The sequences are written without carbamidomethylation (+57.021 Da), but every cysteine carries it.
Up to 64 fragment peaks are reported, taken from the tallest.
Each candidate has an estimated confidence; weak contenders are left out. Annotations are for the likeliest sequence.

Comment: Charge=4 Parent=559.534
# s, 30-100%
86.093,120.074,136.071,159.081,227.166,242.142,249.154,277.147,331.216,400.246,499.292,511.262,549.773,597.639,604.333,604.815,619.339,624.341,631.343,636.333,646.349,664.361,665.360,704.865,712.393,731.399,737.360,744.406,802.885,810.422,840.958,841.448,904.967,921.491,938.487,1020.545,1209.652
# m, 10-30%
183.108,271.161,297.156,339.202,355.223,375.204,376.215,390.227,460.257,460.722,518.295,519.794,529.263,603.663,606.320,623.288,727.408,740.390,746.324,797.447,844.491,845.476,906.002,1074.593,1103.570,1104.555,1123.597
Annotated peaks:
499.292	y4
938.487	y8
623.288	y10^2+
746.324	y12^2+
802.885	y13^2+
518.295	b5
619.339	y5-NH3
Match: GALIYLLDMFCNSTHPQVR - 0.90
Modified residues: only the fixed ones; Elemental formula: C99H155N27O28S2; Theoretical neutral mass: 2234.0976 Da; Explained intensity: 11%; Bond coverage: 6 of 18; Source protein: DnaJ homolog subfamily C member 13 (DNAJC13, O75165); Position in protein: 1854-1872; Species: Homo sapiens; Order not shown by the fragments: G1-Y5, D8-M9, F10-C11, N12-H15, P16-R19

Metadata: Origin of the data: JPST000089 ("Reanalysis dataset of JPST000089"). This sample is of Homo sapiens origin. The sample: strain: TIG-120; material: dermal fibroblast cells. Enzyme used for proteolysis: trypsin. Data were collected on TripleTOF 5600.